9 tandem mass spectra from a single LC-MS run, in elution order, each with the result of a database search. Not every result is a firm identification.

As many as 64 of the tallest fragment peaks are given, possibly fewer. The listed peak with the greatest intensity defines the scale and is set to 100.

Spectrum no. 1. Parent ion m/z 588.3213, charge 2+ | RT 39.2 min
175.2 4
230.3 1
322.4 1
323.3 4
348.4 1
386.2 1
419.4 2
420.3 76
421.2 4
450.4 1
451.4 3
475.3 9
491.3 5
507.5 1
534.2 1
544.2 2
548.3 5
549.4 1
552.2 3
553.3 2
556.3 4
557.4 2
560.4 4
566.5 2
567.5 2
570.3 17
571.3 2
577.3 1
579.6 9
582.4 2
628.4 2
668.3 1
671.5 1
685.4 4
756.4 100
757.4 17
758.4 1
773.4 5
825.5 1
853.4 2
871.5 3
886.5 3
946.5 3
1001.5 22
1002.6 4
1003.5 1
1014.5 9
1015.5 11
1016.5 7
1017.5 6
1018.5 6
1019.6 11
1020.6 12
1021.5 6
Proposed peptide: (+304.21)-N(+0.98)AGPQIDR
Reliability: 98%
Ions assigned:
756.4  y7
420.3  b1
1001.5  b7
757.4  y7 isotope
579.6  precursor-18^2+
491.3  b2
548.3  b3
773.4  b5
1002.6  b7 isotope
685.4  y6
421.2  b1 isotope
175.2  y1
886.5  b6
549.4  b3 isotope

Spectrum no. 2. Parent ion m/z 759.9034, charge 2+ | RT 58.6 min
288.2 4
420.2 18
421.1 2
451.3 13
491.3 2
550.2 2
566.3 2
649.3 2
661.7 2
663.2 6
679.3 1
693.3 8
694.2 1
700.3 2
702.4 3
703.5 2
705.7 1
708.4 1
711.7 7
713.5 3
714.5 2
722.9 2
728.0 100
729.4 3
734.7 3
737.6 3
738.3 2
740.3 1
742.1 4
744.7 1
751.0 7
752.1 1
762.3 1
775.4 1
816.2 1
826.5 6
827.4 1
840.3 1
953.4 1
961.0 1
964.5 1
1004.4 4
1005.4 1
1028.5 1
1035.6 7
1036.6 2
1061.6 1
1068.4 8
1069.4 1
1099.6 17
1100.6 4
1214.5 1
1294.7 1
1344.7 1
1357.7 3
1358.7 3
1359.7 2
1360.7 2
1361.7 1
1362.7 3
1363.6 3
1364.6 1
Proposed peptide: (+304.21)-N(+0.98)ASDM(+15.99)IDK(+304.21)
Reliability: 99%
Ions assigned:
420.2  b1
1099.6  y7
451.3  y1
1068.4  b7
693.3  b4
751.0  precursor-18^2+
826.5  y4
1100.6  y7 isotope
491.3  b2
421.1  b1 isotope
827.4  y4 isotope
1069.4  b7 isotope
694.2  b4 isotope

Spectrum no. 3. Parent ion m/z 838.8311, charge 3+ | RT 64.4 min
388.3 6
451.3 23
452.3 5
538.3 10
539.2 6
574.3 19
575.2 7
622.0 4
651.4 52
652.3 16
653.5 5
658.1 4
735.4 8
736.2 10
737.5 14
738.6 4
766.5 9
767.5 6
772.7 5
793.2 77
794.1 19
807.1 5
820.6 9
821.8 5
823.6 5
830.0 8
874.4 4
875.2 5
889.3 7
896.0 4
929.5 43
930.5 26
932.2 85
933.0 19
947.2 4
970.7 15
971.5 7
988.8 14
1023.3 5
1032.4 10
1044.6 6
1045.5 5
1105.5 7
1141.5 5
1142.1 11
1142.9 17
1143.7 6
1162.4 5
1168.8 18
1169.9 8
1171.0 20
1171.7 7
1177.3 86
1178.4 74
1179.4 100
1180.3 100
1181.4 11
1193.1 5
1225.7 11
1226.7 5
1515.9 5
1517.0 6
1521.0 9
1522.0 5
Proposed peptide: (+304.21)-K(+304.21)GNK(+304.21)EDYDLSK(+304.21) selected as M+1
Reliability: 99%
Ions assigned:
932.2  b8^2+
793.2  b6^2+
651.4  y3
929.5  y5
930.5  y5 isotope
451.3  y1
574.3  y9^3+
652.3  y3 isotope
737.5  b1
988.8  b9^2+
538.3  y2
1032.4  b10^2+
766.5  y4
735.4  b5^2+
1044.6  y6
452.3  y1 isotope
874.4  b7^2+
738.6  b1 isotope

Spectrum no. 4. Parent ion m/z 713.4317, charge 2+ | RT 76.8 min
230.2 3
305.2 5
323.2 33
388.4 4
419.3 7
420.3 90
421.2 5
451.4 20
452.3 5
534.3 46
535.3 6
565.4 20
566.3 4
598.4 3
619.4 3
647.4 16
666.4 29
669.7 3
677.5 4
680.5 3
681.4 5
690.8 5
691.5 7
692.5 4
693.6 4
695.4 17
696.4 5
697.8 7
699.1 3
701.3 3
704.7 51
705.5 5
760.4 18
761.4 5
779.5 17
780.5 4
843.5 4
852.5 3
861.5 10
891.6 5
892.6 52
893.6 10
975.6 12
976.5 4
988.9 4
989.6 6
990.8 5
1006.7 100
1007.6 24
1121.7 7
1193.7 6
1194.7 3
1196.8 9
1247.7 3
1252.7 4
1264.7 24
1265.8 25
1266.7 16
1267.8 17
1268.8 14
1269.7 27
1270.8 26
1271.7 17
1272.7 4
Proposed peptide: (+304.21)-NN(+0.98)LLTNK(+304.21)
Reliability: 75%
Other possibilities: (+304.21)-N(+0.98)NLLTNK(+304.21) (confidence 20%)
The doubt is over which residue is modified.
Ions assigned (best match):
892.6  y5
704.7  precursor-18^2+
534.3  b2
666.4  y3
1007.6  y6
451.4  y1
565.4  y2
760.4  b4
779.5  y4
647.4  b3
975.6  b6
861.5  b5
893.6  y5 isotope
419.3  b1
989.6  y6-18
535.3  b2 isotope
452.3  y1 isotope
843.5  b5-18
780.5  y4 isotope
976.5  b6 isotope
566.3  y2 isotope
619.4  a3

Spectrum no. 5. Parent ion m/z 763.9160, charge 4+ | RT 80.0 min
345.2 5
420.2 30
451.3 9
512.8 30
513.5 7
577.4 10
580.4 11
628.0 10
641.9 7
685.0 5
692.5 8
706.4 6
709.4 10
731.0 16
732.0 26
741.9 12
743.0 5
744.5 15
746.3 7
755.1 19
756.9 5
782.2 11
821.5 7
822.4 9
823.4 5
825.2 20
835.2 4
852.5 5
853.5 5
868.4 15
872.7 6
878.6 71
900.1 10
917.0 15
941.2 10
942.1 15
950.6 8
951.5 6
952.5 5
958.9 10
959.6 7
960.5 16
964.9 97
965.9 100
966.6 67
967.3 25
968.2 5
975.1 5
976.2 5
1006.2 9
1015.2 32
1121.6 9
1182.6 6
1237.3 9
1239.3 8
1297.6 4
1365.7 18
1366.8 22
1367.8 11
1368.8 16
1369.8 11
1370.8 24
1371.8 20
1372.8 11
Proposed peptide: (+304.21)-N(+0.98)K(+304.21)GDEEEEEEK(+304.21)LEEK(+304.21)
Reliability: 98%
Ions assigned:
878.6  y14^3+
1015.2  y11^2+
512.8  b4^2+
420.2  b1
1366.8  y6-17
825.2  b13^3+
868.4  b14^3+
744.5  b11^3+
1367.8  y6-17 isotope
782.2  b12^3+
580.4  y2
900.1  b10^2+
709.4  y3
577.4  b5^2+
822.4  y4
451.3  y1
1006.2  y11-18^2+
1237.3  b13^2+
692.5  y6^2+ or y3-17
950.6  y10^2+
821.5  y8^2+
641.9  b6^2+
706.4  b7^2+
756.9  y7^2+
823.4  y4 isotope
852.5  b2

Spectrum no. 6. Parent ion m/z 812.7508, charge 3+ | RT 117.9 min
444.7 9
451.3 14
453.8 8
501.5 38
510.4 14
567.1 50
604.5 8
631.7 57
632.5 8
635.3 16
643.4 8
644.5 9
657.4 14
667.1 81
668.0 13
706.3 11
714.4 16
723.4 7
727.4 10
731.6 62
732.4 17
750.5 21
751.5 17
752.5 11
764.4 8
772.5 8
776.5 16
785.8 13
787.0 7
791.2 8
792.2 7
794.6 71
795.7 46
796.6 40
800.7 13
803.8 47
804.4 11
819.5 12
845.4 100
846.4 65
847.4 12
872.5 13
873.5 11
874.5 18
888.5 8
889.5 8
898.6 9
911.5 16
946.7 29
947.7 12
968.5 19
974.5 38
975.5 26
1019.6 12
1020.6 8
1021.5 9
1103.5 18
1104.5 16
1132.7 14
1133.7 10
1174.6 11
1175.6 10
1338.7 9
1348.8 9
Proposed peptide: (+304.21)-QAMALSLLEAEEPLDEDTR selected as M+1
Reliability: 99%
Ions assigned:
845.4  y7
667.1  b10^2+
846.4  y7 isotope
731.6  b11^2+
631.7  b9^2+
974.5  y8
975.5  y8 isotope
1103.5  y9
635.3  y5
1104.5  y9 isotope
1132.7  b8
819.5  b5
1019.6  b7
1174.6  y10
706.3  b4
1133.7  b8 isotope
1175.6  y10 isotope
888.5  b6-18
643.4  y11-18^2+
1020.6  b7 isotope

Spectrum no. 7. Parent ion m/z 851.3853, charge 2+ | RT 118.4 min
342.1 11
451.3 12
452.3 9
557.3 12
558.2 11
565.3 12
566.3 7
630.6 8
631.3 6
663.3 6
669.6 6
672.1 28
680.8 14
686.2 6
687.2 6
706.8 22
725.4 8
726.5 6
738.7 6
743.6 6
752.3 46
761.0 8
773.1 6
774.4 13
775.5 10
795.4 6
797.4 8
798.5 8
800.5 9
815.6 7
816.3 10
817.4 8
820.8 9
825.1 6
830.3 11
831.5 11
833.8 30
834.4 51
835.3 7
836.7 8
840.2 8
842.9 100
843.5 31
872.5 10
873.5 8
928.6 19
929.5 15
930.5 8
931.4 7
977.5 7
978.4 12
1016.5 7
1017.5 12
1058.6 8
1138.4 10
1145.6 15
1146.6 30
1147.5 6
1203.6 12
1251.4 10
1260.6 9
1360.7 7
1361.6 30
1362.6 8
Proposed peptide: (+304.21)-FLC(+57.02)FGSEGGTC(+57.02)Y
Reliability: 99%
Ions assigned:
1145.6  b7
557.3  y5
565.3  b2
830.3  y8
342.1  y2
872.5  b4
452.3  b1
725.4  b3
1360.7  b10
1016.5  b6
977.5  y9
686.2  y6
773.1  y7

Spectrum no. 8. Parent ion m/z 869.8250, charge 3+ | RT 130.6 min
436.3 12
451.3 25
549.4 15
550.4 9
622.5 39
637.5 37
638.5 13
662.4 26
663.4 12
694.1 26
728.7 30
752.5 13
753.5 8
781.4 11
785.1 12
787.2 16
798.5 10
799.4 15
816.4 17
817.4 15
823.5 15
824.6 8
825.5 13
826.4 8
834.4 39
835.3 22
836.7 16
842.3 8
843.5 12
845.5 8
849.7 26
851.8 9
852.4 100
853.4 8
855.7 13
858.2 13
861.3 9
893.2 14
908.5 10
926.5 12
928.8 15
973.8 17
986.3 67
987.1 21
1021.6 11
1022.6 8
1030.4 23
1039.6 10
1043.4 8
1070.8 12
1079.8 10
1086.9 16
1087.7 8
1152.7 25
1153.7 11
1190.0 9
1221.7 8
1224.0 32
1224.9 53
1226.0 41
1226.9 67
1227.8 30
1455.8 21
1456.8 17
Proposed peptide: (+304.21)-MLIYTILPDGEVIADSVK(+304.21), carrying a sodium ion in place of a proton (+21.982 Da) at an undetermined site
Reliability: 90%
Ions assigned:
986.3  b15^2+
622.5  y9^2+
637.5  y3
728.7  y11^2+
662.4  b3
451.3  y1
1152.7  b7
1030.4  y16^2+
1455.8  y11
973.8  y15^2+
1456.8  y11 isotope
836.7  b12^2+
787.2  b11^2+
1086.9  y17^2+
549.4  b2
928.8  b14^2+
823.5  y5
893.2  b13^2+
638.5  y3 isotope
825.5  b4
752.5  y4
436.3  b1
663.4  b3 isotope
926.5  b5
785.1  y12^2+
1153.7  b7 isotope
908.5  b5-18
1039.6  b6
550.4  y2
826.4  b4 isotope
824.6  y5 isotope
1221.7  a8
753.5  y4 isotope

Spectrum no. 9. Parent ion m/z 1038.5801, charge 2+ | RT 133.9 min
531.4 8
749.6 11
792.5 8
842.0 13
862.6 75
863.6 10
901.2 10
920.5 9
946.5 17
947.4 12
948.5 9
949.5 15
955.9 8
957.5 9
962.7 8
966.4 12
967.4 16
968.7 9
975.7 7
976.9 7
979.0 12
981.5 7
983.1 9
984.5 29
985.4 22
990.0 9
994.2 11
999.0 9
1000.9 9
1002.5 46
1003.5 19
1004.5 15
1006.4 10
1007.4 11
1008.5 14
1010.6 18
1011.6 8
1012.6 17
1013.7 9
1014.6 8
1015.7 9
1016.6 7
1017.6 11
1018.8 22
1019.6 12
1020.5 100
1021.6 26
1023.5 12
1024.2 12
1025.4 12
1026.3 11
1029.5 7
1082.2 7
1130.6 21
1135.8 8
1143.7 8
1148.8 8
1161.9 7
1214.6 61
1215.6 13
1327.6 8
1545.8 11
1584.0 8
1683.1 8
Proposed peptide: (+304.21)-IIFALPGNPVSAVVTC(+57.02)N
Reliability: 85%
Ions assigned:
862.6  b5
1214.6  y12
1130.6  b8
946.5  y9
1215.6  y12 isotope
947.4  y9 isotope
749.6  b4
1545.8  y15
863.6  b5 isotope
1683.1  b14
531.4  b2
1584.0  b13
1327.6  y13
1029.5  precursor-18^2+

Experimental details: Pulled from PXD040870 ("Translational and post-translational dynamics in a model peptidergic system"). This one is from Rattus norvegicus. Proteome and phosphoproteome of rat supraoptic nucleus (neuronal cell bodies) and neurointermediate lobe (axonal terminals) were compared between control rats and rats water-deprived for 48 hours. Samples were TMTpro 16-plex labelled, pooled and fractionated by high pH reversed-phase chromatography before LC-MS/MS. The sample: strain: Sprague Dawley; material: supraoptic nucleus (neuronal cell bodies); group: treatments mixed within TMT plex: control and 48 h water deprivation; fraction: 12. Enzyme: trypsin. The measurements used Orbitrap Fusion Lumos as the mass spectrometer and CID for fragmentation. Expect fragment mass errors of up to 0.5 m/z.